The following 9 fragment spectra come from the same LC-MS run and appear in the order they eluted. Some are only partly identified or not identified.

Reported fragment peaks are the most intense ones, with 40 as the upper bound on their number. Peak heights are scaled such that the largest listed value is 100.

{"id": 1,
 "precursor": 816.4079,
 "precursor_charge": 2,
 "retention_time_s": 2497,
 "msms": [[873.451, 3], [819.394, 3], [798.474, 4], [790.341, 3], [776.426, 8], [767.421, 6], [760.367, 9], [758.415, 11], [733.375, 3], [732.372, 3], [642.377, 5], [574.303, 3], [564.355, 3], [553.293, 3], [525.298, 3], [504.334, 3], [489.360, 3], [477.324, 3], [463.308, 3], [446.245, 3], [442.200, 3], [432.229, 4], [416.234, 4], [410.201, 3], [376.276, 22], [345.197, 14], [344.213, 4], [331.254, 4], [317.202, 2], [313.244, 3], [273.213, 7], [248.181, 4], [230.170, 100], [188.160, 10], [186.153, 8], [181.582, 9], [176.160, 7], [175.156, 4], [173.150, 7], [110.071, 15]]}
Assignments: 376.276 (y1) | 504.334 (y2) | 345.197 (b1) | 446.245 (b2) | 574.303 (b3) | 760.367 (b5) | 873.451 (b6) | 317.202 (a1) | 732.372 (a5) | 230.170 (intact tag) | 733.375 (a5 13C)
Top hit: [TMT6plex]-DTQGELS[Phospho]SQK[TMT6plex] via the M+1 peak
Reliability: uncertain
Other contenders: [TMT6plex]-DTQGELSS[Phospho]QK[TMT6plex] via the M+1 peak [uncertain]
The fragments leave the site open.

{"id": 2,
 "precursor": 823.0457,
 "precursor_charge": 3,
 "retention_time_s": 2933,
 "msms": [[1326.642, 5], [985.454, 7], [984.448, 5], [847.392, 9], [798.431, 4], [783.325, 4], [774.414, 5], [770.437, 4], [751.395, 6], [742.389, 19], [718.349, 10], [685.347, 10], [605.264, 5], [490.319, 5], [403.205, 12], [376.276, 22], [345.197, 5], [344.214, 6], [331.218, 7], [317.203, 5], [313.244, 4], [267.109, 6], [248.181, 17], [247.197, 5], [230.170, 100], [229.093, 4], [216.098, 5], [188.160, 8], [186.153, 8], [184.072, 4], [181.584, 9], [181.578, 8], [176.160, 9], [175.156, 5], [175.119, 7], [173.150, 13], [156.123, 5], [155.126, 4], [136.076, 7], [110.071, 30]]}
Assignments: 175.119 (y1) | 403.205 (y3) | 605.264 (y5) | 718.349 (y6) | 847.392 (y7) | 984.448 (y8) | 331.218 (b1) | 783.325 (b5) | 685.347 (b5-H3PO4) | 798.431 (b6-H3PO4) | 110.071 (imm(H)) | 230.170 (intact tag) | 985.454 (y8 13C)
Top hit: [TMT6plex]-TGS[Phospho]NNIGSNTNIHELSDNNR via the M+1 peak
Reliability: probable

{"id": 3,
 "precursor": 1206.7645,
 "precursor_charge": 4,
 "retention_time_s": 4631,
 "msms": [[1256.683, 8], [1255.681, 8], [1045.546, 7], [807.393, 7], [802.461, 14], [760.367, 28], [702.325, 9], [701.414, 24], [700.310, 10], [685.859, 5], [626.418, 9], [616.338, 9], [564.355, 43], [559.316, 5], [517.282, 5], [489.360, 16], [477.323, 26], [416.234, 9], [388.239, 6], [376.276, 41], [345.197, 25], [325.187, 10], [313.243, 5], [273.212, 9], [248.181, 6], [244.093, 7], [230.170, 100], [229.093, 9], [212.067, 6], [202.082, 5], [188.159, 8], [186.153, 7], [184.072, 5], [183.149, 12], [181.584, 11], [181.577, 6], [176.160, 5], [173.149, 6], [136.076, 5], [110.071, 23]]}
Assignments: 376.276 (y1) | 477.323 (y2) | 564.355 (y3) | 701.414 (y4) | 802.461 (y5) | 1045.546 (y7) | 1255.681 (y9) | 345.197 (b1) | 416.234 (b2) | 517.282 (b3) | 760.367 (b5) | 559.316 (b6^2) | 616.338 (b7^2) | 388.239 (a2) | 184.072 (internal SN-H2O) | 202.082 (internal SN) | 229.093 (internal NN) | 244.093 (internal QD) | 325.187 (internal PIN) | 110.071 (imm(H)) | 230.170 (intact tag) | 1256.683 (y9 13C)
Top hit: [TMT6plex]-DATQDK[TMT6plex]NS[Phospho]S[Phospho]EDNNC[Carbamidomethyl]NFSENNISNNAS[Phospho]PINETHSTK[TMT6plex]
Reliability: outside chance
Other contenders: [TMT6plex]-DATQDK[TMT6plex]NSS[Phospho]EDNNC[Carbamidomethyl]NFSENNIS[Phospho]NNAS[Phospho]PINETHSTK[TMT6plex] [outside chance]; [TMT6plex]-DATQDK[TMT6plex]NSS[Phospho]EDNNC[Carbamidomethyl]NFS[Phospho]ENNISNNAS[Phospho]PINETHSTK[TMT6plex] [outside chance]; [TMT6plex]-DATQDK[TMT6plex]NS[Phospho]SEDNNC[Carbamidomethyl]NFSENNIS[Phospho]NNAS[Phospho]PINETHSTK[TMT6plex] [outside chance]
The fragments leave the site open.

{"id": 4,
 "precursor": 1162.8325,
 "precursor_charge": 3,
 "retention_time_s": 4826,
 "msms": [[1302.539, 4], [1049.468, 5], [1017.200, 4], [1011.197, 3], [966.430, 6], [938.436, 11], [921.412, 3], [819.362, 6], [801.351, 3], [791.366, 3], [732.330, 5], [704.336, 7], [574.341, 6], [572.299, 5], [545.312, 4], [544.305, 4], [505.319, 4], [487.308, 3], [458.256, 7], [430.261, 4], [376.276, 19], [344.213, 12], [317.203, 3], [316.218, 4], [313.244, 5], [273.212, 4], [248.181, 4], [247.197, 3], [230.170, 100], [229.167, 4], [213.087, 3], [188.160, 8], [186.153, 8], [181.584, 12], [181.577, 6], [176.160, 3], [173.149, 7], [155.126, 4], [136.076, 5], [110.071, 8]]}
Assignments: 376.276 (y1) | 505.319 (y2) | 344.213 (b1) | 458.256 (b2) | 572.299 (b3) | 732.330 (b4) | 819.362 (b5) | 966.430 (b6) | 487.308 (y2-H2O) | 574.341 (y3-H3PO4) | 801.351 (b5-H2O) | 1049.468 (b7-CH4SO) | 316.218 (a1) | 430.261 (a2) | 544.305 (a3) | 704.336 (a4) | 791.366 (a5) | 938.436 (a6) | 230.170 (intact tag)
Top hit: [TMT6plex]-NNNC[Carbamidomethyl]SFM[Oxidation]S[Phospho]S[Phospho]DK[TMT6plex]LDT[Phospho]EK[TMT6plex]S[Phospho]EK[TMT6plex]
Reliability: probable

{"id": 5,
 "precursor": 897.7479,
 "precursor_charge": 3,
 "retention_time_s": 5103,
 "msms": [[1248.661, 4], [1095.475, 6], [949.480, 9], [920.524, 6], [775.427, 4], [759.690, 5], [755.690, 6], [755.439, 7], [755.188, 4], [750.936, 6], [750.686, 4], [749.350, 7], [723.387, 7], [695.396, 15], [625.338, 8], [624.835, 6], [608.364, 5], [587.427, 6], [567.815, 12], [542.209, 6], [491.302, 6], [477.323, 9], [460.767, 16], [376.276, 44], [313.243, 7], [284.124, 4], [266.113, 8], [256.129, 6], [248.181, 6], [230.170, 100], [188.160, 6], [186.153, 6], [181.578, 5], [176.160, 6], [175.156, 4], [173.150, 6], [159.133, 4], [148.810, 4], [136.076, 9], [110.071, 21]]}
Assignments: 376.276 (y1) | 491.302 (y2) | 587.427 (b1) | 920.524 (b4) | 460.767 (b4^2) | 567.815 (b6^2) | 1248.661 (b7) | 624.835 (b7^2) | 723.387 (y4-H3PO4) | 949.480 (y6-H3PO4) | 749.350 (b9-NH3^2) | 136.076 (imm(Y)) | 230.170 (intact tag) | 625.338 (b7^2 13C)
Top hit: [TMT6plex]-K[TMT6plex]MSDVDNVS[Phospho]EPES[Phospho]YDK[TMT6plex] via the M+1 peak
Reliability: probable

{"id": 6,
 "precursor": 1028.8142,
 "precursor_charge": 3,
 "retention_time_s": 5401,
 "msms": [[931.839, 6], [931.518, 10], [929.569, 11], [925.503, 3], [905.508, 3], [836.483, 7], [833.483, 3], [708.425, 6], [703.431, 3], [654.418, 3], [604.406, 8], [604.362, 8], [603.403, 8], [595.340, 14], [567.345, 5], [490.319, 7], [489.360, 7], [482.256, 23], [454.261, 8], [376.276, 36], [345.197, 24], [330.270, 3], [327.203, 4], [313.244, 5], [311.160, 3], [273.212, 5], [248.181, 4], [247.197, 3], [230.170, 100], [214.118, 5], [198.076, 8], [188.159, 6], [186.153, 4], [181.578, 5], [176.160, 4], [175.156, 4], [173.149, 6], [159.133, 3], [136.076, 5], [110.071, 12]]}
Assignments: 376.276 (y1) | 490.319 (y2) | 604.362 (y3) | 703.431 (y4) | 345.197 (b1) | 482.256 (b2) | 595.340 (b3) | 708.425 (b4) | 836.483 (b5) | 454.261 (a2) | 567.345 (a3) | 110.071 (imm(H)) | 230.170 (intact tag)
Top hit: [TMT6plex]-DHIIQIK[TMT6plex]S[Phospho]S[Phospho]DTEDNS[Phospho]VNNK[TMT6plex]
Reliability: outside chance
Other contenders: [TMT6plex]-DHIIQIK[TMT6plex]SS[Phospho]DT[Phospho]EDNS[Phospho]VNNK[TMT6plex] [outside chance]; [TMT6plex]-DHIIQIK[TMT6plex]S[Phospho]S[Phospho]DT[Phospho]EDNSVNNK[TMT6plex] [outside chance]; [TMT6plex]-DHIIQIK[TMT6plex]S[Phospho]SDT[Phospho]EDNS[Phospho]VNNK[TMT6plex] [outside chance]
The fragments leave the site open.

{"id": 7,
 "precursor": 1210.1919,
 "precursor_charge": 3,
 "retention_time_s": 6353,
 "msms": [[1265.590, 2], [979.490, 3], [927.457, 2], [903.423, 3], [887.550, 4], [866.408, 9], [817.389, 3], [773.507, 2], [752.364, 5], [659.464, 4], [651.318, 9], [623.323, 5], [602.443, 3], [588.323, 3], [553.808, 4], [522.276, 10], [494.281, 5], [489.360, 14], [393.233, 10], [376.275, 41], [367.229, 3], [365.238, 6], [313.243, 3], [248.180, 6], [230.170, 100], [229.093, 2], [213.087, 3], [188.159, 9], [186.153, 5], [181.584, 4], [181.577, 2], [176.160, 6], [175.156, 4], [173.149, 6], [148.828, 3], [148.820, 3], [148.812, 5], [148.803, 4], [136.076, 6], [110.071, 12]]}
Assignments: 376.275 (y1) | 489.360 (y2) | 602.443 (y3) | 659.464 (y4) | 773.507 (y5) | 887.550 (y6) | 393.233 (b1) | 522.276 (b2) | 651.318 (b3) | 752.364 (b4) | 866.408 (b5) | 979.490 (b6) | 365.238 (a1) | 494.281 (a2) | 623.323 (a3) | 229.093 (internal NN) | 588.323 (internal DK[TMT6plex]D) | 136.076 (imm(Y)) | 230.170 (intact tag)
Top hit: [TMT6plex]-YEETNIS[Phospho]TDK[TMT6plex]DDNNS[Phospho]S[Phospho]DDNNGIIK[TMT6plex]
Reliability: outside chance
Other contenders: [TMT6plex]-YEETNIS[Phospho]T[Phospho]DK[TMT6plex]DDNNSS[Phospho]DDNNGIIK[TMT6plex] [outside chance]; [TMT6plex]-YEETNIST[Phospho]DK[TMT6plex]DDNNS[Phospho]S[Phospho]DDNNGIIK[TMT6plex] [outside chance]; [TMT6plex]-YEETNIS[Phospho]T[Phospho]DK[TMT6plex]DDNNS[Phospho]SDDNNGIIK[TMT6plex] [outside chance]
The fragments leave the site open.

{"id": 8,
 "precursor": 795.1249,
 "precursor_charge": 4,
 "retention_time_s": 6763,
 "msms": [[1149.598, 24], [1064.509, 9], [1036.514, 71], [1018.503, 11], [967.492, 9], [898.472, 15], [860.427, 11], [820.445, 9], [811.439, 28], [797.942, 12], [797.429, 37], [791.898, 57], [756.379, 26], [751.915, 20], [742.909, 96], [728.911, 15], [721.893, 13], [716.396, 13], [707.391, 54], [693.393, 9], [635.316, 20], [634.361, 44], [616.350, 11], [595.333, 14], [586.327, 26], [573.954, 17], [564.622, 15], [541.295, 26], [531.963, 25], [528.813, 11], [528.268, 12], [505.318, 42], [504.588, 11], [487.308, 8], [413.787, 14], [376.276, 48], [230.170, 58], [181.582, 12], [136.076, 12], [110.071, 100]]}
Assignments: nothing assigned
Top hit: not identified

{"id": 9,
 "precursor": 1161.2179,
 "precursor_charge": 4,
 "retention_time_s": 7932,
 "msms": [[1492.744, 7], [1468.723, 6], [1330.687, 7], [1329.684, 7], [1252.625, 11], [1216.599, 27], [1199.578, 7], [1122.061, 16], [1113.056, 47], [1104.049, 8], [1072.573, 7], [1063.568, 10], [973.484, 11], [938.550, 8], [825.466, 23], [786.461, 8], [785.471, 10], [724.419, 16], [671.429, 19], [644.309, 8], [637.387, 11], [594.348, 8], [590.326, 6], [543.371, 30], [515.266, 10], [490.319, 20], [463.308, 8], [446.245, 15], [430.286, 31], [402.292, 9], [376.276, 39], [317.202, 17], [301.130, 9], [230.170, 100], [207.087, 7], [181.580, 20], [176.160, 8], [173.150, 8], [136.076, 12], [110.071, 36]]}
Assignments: 376.276 (y1) | 490.319 (y2) | 637.387 (y3) | 724.419 (y4) | 825.466 (y5) | 938.550 (y6) | 317.202 (b1) | 430.286 (b2) | 543.371 (b3) | 671.429 (b4) | 785.471 (b5) | 1216.599 (b9) | 1329.684 (b10) | 1492.744 (b11) | 1199.578 (b9-NH3) | 402.292 (a2) | 301.130 (internal YH) | 110.071 (imm(H)) | 136.076 (imm(Y)) | 230.170 (intact tag) | 1330.687 (b10 13C)
Top hit: [TMT6plex]-SLIQNSNDDIYHS[Phospho]S[Phospho]DNFDET[Phospho]HS[Phospho]YNNEDITSFNK[TMT6plex]
Reliability: outside chance
Other contenders: [TMT6plex]-SLIQNSNDDIYHS[Phospho]S[Phospho]DNFDETHS[Phospho]Y[Phospho]NNEDITSFNK[TMT6plex] [outside chance]; [TMT6plex]-SLIQNSNDDIYHS[Phospho]SDNFDET[Phospho]HS[Phospho]Y[Phospho]NNEDITSFNK[TMT6plex] [outside chance]; [TMT6plex]-SLIQNSNDDIYHS[Phospho]S[Phospho]DNFDET[Phospho]HSY[Phospho]NNEDITSFNK[TMT6plex] [outside chance]
The fragments leave the site open.

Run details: Organism(s): Plasmodium falciparum 3D7. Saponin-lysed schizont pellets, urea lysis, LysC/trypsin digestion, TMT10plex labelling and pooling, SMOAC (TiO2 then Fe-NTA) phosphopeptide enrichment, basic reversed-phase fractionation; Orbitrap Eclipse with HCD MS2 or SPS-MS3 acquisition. Sample conditions: strain: 3D7 DiCre PP7-HA:loxP; material: schizonts (saponin-lysed parasite pellet); medium: RPMI 1640 with Albumax II in human erythrocytes; extract: SMOAC phosphopeptide enrichment, basic reversed-phase fractionation; tmt channels: vehicle (DMSO) vs rapamycin-induced PP7 disruption, 5 each; fraction: fraction 4. The digestion used trypsin. Which instrument and fragmentation? Orbitrap Eclipse and HCD.